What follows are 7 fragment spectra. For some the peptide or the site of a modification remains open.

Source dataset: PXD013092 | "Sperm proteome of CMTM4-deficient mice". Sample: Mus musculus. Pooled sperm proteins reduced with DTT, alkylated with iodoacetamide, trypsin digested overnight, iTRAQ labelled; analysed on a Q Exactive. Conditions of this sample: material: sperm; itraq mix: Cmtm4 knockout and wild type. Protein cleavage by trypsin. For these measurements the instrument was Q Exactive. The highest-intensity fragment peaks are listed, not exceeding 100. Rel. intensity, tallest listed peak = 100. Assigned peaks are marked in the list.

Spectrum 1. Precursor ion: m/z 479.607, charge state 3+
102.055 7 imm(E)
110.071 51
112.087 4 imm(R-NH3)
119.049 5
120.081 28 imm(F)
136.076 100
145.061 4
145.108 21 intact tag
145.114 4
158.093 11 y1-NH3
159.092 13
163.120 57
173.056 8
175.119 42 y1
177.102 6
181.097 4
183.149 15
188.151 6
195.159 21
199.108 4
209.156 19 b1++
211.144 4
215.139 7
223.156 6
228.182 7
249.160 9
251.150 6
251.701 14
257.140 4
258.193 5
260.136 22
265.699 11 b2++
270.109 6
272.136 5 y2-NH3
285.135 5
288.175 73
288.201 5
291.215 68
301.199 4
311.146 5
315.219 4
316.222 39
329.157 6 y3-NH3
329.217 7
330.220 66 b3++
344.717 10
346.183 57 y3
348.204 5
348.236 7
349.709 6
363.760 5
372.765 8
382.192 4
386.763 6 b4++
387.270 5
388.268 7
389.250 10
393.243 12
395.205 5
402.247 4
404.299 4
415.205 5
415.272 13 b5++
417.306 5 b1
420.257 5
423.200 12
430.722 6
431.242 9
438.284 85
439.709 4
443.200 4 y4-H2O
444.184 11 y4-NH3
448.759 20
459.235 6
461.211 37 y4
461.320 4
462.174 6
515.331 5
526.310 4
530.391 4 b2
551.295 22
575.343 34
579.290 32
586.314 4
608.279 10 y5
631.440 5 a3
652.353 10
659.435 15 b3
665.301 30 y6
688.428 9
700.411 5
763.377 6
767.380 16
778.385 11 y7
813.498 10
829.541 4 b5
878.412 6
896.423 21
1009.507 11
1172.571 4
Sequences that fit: {"[iTRAQ4plex]-K[iTRAQ4plex]LEIGFN[Deamidated]GNR": "99%"}
Matched intensity: 29%
Stretches of unproven order: G8-N9

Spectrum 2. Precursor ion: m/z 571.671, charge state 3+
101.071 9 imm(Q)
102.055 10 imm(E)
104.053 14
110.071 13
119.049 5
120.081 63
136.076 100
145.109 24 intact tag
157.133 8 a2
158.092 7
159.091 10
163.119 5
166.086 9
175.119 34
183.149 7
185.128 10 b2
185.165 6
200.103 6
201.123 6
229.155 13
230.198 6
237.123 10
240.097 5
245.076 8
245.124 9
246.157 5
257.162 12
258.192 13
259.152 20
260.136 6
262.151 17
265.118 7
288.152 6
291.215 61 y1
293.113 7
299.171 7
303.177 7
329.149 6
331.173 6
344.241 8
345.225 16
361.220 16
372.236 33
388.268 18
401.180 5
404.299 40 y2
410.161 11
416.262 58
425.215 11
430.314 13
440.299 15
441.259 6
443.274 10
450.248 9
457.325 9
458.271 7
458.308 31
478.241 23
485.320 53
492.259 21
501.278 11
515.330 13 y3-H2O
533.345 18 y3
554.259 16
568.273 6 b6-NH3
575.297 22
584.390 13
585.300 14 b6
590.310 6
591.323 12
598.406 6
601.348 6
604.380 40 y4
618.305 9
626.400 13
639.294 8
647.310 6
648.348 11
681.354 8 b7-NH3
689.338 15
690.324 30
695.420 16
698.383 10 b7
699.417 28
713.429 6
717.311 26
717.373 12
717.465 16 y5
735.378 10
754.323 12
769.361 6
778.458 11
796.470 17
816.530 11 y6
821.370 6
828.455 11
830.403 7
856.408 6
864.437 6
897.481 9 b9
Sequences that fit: {"LASQANIAQVLAELK[iTRAQ4plex]": "99%"}
Matched intensity: 20%
Stretches of unproven order: L1-A2, S3-N6, A8-Q9

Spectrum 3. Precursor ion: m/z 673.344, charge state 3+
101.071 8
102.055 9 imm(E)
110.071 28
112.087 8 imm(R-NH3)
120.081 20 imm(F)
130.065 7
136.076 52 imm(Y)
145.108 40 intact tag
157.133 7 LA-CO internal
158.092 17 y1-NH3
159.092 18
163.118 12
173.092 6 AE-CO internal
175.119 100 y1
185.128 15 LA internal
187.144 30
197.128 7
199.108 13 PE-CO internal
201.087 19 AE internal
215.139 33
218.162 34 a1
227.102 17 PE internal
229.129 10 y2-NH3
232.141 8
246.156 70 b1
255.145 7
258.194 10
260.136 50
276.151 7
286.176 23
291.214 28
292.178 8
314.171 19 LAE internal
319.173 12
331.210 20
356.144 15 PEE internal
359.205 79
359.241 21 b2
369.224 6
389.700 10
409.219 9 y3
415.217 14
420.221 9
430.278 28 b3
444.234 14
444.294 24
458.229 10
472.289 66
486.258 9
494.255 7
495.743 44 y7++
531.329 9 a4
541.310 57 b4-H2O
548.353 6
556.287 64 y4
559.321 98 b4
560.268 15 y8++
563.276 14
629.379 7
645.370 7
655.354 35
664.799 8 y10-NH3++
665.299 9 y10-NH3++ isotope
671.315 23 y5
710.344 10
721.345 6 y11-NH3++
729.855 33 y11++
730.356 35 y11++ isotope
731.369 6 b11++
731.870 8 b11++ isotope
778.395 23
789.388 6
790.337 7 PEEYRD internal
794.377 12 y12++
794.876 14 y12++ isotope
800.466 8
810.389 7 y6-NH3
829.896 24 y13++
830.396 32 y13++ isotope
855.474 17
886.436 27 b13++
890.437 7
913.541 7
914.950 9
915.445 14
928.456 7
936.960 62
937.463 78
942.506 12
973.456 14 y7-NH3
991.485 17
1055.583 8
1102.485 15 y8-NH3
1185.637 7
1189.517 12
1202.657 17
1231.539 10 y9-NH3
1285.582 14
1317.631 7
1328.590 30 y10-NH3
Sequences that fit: {"[iTRAQ4plex]-TLAELPEEYRDFYAR via the M+1 peak": "99%"}
Matched intensity: 54%
Stretches of unproven order: L5-E7, Y9-R10

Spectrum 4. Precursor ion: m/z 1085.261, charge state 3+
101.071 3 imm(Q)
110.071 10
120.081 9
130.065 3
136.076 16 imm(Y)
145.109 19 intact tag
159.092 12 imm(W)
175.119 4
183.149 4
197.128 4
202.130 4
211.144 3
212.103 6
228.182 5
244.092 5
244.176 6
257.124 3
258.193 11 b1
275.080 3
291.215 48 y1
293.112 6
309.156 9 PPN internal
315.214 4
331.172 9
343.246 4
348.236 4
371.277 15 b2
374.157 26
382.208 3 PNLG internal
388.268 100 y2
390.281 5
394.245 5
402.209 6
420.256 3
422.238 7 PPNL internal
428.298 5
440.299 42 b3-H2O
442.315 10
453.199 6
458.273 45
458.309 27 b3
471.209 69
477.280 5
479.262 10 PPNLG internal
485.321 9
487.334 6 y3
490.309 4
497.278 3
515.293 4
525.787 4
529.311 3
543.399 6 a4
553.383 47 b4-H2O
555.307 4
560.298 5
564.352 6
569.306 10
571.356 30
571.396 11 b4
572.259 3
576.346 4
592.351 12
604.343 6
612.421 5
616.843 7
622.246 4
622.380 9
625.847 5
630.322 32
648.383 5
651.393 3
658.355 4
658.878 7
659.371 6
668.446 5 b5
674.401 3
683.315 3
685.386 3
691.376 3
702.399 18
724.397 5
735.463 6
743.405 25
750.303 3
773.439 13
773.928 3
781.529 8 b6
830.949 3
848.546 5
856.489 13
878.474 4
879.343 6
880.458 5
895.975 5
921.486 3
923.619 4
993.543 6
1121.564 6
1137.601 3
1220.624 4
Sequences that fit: {"[iTRAQ4plex]-ILSIPIWPPNLGISQNC[Carbamidomethyl]VYEAQQVPK[iTRAQ4plex] via the M+1 peak": "55%"}

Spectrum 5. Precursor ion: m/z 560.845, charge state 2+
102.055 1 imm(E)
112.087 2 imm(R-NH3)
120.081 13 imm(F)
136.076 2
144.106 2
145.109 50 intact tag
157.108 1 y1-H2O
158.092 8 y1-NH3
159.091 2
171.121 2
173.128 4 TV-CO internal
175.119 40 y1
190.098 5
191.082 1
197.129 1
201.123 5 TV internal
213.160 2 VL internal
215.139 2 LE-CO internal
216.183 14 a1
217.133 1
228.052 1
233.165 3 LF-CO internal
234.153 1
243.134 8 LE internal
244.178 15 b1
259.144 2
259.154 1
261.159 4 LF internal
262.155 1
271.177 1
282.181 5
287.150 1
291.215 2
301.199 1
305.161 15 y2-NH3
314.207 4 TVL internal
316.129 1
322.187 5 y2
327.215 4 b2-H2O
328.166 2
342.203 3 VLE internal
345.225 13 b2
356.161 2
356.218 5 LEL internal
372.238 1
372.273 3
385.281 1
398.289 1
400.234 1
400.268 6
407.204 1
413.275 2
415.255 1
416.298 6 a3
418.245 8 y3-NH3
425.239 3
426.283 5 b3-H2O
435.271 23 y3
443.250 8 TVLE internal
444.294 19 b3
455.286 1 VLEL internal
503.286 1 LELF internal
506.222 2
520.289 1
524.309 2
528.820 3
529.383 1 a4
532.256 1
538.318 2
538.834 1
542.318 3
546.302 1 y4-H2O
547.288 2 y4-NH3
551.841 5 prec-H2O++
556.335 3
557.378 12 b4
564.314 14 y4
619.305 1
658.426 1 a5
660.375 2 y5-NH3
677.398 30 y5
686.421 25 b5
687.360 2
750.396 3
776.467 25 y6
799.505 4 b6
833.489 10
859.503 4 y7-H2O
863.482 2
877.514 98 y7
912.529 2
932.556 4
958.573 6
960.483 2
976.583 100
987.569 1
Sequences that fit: {"[iTRAQ4plex]-VTVLELFR": "99%"}
Matched intensity: 71%
Stretches of unproven order: none

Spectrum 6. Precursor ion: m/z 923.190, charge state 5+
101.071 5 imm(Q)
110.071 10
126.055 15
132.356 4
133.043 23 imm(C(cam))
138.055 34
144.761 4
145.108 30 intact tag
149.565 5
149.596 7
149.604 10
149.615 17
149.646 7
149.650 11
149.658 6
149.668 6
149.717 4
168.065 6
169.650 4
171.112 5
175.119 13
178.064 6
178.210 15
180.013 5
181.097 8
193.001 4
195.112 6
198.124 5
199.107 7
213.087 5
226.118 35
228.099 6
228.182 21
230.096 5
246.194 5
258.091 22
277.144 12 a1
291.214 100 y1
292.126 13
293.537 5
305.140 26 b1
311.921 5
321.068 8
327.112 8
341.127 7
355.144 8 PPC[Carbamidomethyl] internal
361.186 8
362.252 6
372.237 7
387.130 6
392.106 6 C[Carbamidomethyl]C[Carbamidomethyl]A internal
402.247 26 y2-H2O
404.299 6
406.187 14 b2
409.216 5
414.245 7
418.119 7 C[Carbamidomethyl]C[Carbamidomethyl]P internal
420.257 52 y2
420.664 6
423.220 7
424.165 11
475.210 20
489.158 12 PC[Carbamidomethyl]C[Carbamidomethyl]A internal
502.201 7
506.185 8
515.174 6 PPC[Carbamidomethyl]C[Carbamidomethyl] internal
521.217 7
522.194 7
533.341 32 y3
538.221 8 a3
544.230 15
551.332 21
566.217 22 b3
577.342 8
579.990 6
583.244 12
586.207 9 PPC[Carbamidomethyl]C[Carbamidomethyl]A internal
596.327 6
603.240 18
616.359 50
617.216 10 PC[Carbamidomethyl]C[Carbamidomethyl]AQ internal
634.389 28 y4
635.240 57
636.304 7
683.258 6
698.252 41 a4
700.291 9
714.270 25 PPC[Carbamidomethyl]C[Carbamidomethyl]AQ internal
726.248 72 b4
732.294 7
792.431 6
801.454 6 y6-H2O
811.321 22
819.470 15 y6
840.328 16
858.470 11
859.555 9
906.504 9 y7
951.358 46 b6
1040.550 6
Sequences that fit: {"[iTRAQ4plex]-C[Carbamidomethyl]TC[Carbamidomethyl]C[Carbamidomethyl]PQPPPC[Carbamidomethyl]C[Carbamidomethyl]AQPTC[Carbamidomethyl]C[Carbamidomethyl]SSEN[Deamidated]K[iTRAQ4plex]TESDSDTSGQTLEK[iTRAQ4plex] via the M+1 peak": "45%", "[iTRAQ4plex]-C[Carbamidomethyl]TC[Carbamidomethyl]C[Carbamidomethyl]PQPPPC[Carbamidomethyl]C[Carbamidomethyl]AQPTC[Carbamidomethyl]C[Carbamidomethyl]SSENK[iTRAQ4plex]TESDSDTSGQTLEK[iTRAQ4plex] via the M+2 peak": "35%", "[iTRAQ4plex]-C[Carbamidomethyl]TC[Carbamidomethyl]C[Carbamidomethyl]PQPPPC[Carbamidomethyl]C[Carbamidomethyl]AQ[Deamidated]PTC[Carbamidomethyl]C[Carbamidomethyl]SSENK[iTRAQ4plex]TESDSDTSGQTLEK[iTRAQ4plex] via the M+1 peak": "10%"}

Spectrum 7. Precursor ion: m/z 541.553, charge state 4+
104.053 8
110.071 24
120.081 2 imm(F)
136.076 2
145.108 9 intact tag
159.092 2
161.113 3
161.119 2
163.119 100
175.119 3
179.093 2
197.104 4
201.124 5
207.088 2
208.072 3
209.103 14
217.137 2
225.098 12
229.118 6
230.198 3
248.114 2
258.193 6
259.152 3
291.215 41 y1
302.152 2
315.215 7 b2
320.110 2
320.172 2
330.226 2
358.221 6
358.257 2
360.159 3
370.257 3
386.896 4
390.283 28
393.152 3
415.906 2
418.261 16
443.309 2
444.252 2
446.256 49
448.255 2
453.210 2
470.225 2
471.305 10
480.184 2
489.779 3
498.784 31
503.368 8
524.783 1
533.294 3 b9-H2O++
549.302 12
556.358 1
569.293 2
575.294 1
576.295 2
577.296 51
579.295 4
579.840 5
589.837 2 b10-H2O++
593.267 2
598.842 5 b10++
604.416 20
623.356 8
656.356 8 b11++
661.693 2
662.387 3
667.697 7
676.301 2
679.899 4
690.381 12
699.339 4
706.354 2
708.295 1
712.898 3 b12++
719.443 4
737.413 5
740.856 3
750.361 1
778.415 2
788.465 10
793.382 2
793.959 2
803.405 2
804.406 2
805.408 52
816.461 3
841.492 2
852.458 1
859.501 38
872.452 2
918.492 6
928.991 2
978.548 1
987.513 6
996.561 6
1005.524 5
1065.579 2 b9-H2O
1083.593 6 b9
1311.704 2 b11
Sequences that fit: {"[iTRAQ4plex]-AVDRLSAPELDIDANFK[iTRAQ4plex] via the M+1 peak": "40%"}